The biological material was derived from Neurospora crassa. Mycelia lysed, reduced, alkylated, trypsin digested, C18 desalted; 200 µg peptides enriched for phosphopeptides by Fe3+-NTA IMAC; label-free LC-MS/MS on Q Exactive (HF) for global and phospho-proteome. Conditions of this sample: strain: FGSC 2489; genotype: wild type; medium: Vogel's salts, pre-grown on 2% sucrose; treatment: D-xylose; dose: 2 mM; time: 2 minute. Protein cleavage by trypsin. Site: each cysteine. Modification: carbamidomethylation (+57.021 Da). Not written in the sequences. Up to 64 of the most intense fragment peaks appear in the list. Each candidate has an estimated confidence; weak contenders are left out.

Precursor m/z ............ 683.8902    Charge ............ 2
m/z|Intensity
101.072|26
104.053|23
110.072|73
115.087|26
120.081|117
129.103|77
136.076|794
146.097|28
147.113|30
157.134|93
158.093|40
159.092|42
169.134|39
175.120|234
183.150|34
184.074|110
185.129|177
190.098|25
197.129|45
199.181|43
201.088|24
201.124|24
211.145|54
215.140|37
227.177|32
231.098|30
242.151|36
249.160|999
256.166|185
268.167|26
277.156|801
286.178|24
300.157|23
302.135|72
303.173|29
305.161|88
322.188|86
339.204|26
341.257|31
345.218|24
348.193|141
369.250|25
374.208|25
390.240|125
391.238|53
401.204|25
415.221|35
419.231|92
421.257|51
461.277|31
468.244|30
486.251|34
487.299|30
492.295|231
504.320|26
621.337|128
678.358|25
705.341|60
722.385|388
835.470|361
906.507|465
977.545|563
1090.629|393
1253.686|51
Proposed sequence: IYLAALTEAVFR 99%
Mods: none | Calculated monoisotopic mass: 1365.7656 Da | Bond coverage: 11 of 11 | Protein's organism: Neurospora crassa | Observed mass: 1365.766 Da | Order taken from the database: none
Marked peaks:
y1: 175.120
y2: 322.188
y3: 421.257
y4: 492.295
y5: 621.337
y6: 722.385
y7: 835.470
y8: 906.507
y9: 977.545
y10: 1090.629
y11: 1253.686
b2: 277.156
b3: 390.240
b4: 461.277
y1-NH3: 158.093
y2-NH3: 305.161
a2: 249.160
LA-CO internal: 157.134
LA internal: 185.129
LT-H2O internal: 197.129
EA internal: 201.088
LT internal: 215.140
TE internal: 231.098
LAA internal: 256.166
ALT-H2O internal: 268.167
ALT internal: 286.178
EAV internal: 300.157
TEA internal: 302.135
YLA internal: 348.193
LAAL internal: 369.250
TEAV internal: 401.204
ALTE internal: 415.221
YLAA internal: 419.231
imm F: 120.081
imm Y: 136.076